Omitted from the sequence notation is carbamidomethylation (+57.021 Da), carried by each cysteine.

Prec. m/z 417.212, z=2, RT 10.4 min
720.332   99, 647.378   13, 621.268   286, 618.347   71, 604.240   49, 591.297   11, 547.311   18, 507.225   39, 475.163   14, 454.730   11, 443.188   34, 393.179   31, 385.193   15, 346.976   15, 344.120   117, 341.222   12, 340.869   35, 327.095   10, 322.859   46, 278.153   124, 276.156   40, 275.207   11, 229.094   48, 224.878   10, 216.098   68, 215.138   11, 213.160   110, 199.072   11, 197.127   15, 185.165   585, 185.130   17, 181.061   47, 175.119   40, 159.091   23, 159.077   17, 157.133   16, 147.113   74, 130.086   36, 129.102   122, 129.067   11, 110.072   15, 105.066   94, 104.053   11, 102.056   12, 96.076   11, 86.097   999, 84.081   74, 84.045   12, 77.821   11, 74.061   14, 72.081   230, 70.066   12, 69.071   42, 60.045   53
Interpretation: IVNNDMK
Estimated probability: 99%
Modifications: none; Intensity explained: 78%; Backbone bonds with an ion: 6 of 6; Species: Frankia alni
Fragment annotation: 72.081 immonium V | 84.081 immonium K-NH3 | 86.097 immonium L/I | 104.053 immonium M | 129.102 y1-H2O | 130.086 y1-NH3 | 147.113 y1 | 185.165 a2 | 213.160 b2 | 229.094 internal NN | 278.153 y2 | 344.120 internal NND | 393.179 y3 | 443.188 internal VNND | 475.163 internal NNDM | 507.225 y4 | 604.240 y5-NH3 | 621.268 y5 | 720.332 y6

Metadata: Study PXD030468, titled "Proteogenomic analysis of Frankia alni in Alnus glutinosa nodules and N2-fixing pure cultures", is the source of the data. In terms of species, the sample is from Frankia alni. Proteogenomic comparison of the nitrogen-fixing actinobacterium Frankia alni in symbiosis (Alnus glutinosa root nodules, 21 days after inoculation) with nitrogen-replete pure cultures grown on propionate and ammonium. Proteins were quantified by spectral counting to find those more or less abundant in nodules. Experimental condition: strain: ACN14a. The protease used was trypsin. The data come from Q Exactive HF.